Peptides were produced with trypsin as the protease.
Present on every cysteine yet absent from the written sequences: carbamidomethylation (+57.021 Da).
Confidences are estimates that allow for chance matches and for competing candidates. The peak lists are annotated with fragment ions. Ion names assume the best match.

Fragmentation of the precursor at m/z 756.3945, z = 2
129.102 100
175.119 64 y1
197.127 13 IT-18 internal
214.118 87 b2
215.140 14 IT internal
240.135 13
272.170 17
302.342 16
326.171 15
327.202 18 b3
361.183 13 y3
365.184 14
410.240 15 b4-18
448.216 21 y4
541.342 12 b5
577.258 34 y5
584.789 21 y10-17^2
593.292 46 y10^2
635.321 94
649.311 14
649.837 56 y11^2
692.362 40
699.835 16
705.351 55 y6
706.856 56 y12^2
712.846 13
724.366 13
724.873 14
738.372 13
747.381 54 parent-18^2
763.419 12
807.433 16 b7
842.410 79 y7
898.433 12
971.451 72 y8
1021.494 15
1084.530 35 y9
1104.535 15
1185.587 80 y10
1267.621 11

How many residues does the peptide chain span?
Residue count: 13.

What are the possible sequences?
1. VNITLEHKESGER [99%]

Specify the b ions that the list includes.
b2, b3, b5 and b7.